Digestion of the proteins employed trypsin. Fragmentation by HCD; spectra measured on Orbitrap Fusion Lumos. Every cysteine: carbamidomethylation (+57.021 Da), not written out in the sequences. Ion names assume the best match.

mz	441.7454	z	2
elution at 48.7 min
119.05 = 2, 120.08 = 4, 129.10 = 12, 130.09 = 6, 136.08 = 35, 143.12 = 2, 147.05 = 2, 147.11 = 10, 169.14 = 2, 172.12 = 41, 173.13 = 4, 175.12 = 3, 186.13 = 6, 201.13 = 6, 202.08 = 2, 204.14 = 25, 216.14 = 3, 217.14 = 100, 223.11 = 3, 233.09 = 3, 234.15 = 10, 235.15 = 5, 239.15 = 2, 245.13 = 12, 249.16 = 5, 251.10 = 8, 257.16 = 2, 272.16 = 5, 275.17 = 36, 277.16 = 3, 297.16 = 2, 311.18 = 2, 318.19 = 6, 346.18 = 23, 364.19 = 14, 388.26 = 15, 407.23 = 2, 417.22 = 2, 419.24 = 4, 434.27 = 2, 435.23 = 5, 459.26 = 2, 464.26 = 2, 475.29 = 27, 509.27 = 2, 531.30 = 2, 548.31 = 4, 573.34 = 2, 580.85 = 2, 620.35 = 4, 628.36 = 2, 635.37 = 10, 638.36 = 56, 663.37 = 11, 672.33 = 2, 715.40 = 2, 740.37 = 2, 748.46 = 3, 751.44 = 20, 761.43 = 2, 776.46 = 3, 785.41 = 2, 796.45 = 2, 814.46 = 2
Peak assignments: y(1)-H2O (129.10), y(1)-NH3 (130.09), imm. Y (136.08), y(1) (147.11), SL-CO internal (173.13), y(2)-H2O (186.13), SL internal (201.13), y(2) (204.14), a(2) (217.14), YS-CO internal (223.11), YS-H2O internal (233.09), b(2) (245.13), LY-CO internal (249.16), YS internal (251.10), y(3)-H2O (257.16), SLA internal (272.16), y(3) (275.17), LY internal (277.16), LYS-H2O internal (346.18), LYS internal (364.19), y(4) (388.26), YSLA internal (435.23), y(5) (475.29), y(6)-H2O (620.35), y(6) (638.36), y(7) (751.44)
Top candidate: MLYSLAGK
Match confidence: confident, 99%
PTMs: none; Elemental formula: C40H67N9O11S; Calculated monoisotopic mass: 881.4681 Da; Error: +9.2 ppm; Intensity explained: 74%; Bonds covered: 7 of 7; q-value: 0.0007; Measured neutral mass: 881.476 Da